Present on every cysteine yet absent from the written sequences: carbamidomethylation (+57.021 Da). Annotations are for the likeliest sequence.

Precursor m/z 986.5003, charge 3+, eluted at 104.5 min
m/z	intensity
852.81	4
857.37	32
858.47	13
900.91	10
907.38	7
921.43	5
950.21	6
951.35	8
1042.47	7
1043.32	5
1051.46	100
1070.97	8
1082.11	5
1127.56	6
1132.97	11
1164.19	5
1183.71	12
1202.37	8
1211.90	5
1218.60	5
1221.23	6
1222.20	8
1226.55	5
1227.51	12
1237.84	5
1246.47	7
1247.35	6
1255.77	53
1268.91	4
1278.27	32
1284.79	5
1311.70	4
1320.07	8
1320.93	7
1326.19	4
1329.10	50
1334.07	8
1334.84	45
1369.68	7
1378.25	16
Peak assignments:
y8	857.37
y19^2	1082.11
y20^2	1132.97
y22^2	1226.55
y24^2	1329.10
b19^2	1051.46
b21^2	1164.19
b22^2	1221.23
y24-18^2 or y24-17^2	1320.07
y8 isotope	858.47
Ranking:
1. DSVFGSTTEAAQLKKNYFLPENIISNA, 90%
Monoisotopic mass: 2956.4818 Da | Precursor mass error: -0.9 ppm | Share of listed intensity explained: 42% | Backbone bonds with an ion: 7 of 26 | Protein: Large ribosomal subunit protein uL4A (rpl402, P35679) | Taxon: Schizosaccharomyces pombe

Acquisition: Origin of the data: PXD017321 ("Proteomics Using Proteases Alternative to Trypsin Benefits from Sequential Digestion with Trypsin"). The sample analysed here came from Schizosaccharomyces pombe OY26. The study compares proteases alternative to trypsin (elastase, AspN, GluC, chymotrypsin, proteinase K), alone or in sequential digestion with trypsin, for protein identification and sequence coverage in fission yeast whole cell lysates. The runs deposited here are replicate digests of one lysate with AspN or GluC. Recorded for this sample: strain: oy26; material: whole cell lysate; extract: in-gel digest with AspN. Protease for the digest: Asp-N. Mass spectrometer: LTQ Orbitrap Elite. Fragmentation method: CID. Fragment m/z values are accurate only to about 0.5.